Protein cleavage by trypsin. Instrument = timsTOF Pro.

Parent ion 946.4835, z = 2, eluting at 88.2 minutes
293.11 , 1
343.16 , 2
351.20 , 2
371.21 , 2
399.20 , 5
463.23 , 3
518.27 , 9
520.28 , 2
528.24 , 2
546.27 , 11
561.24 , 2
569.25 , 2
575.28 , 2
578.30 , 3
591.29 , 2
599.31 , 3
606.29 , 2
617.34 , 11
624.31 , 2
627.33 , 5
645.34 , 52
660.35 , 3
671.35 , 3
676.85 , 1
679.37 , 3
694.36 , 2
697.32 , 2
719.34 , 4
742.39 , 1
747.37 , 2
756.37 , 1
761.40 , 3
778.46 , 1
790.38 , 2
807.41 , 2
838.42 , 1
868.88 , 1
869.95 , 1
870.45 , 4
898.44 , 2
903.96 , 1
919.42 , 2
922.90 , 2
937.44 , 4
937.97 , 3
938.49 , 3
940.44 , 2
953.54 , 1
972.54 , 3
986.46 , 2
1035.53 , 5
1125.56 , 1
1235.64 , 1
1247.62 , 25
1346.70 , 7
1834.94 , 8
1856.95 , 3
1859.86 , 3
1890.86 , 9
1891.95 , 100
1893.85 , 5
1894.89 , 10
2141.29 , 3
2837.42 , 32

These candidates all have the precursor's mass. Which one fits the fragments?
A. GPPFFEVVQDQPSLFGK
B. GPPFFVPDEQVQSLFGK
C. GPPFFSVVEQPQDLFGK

B fits best. Tally of matched b and y ions: 6 for A, 14 for B and 6 for C.

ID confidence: 99%
Peaks accounted for:
- 351.20: y3
- 371.21: a4
- 399.20: b4
- 518.27: y9^2+
- 546.27: b5
- 569.25: int PDEQV
- 617.34: a6
- 624.31: y11^2+
- 627.33: b6-H2O
- 645.34: b6
- 679.37: y6
- 697.32: int PDEQVQ
- 742.39: b7
- 747.37: y13^2+
- 937.97: precursor-NH3^2+
- 986.46: b9
- 1035.53: y9
- 1247.62: y11
- 1346.70: y12
- 1834.94: y16
- 1891.95: precursor